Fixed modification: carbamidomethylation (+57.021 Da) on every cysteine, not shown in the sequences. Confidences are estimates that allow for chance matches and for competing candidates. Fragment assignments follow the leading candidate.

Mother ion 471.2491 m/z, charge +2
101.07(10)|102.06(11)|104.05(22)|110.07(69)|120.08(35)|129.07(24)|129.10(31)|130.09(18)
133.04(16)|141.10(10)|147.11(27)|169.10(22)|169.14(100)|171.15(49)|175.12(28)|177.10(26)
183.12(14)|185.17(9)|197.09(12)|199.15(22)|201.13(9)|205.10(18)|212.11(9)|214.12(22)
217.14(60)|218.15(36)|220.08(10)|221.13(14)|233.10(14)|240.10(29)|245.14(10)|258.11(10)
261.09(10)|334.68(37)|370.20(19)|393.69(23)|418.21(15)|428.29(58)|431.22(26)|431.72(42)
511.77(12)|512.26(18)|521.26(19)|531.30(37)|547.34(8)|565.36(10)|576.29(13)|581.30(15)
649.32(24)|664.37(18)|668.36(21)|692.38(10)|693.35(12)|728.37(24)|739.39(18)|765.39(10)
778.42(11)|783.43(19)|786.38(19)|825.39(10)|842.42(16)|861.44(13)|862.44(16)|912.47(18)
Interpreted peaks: y1 +K at 147.11, y5 at 581.30, y6 +F at 728.37, y7 +N at 842.42, b2 +VN at 214.12, y1-18 at 129.10, y1-17 at 130.09, y6-64 at 664.37, y7-64 at 778.42, y7-17 at 825.39, b2-17 at 197.09, M immonium at 104.05, F immonium at 120.08
Plausible peptides:
* VNFSM[+15.9949]TVK - 0.90
Modified residues: oxidation on M5
Molecular formula: C41H68N10O13S
Calculated mass: 940.4688 Da
Share of listed intensity explained: 18%
Stretches of unproven order: S4-V7
Likely interfering peptide: LMEQESMHPIAK/3 at m/z 471.91, with y2 at 218.15, b2 at 245.14, y4 at 428.29, y5 at 565.36, y7 at 783.43, y8 at 912.47

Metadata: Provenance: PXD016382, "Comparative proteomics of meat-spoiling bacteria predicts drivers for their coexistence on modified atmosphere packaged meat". Sample conditions: material: bacterial cells; medium: meat simulation medium; time: exponential growth phase. Digestion enzyme: trypsin. Spectra were recorded on Q Exactive HF-X using HCD fragmentation.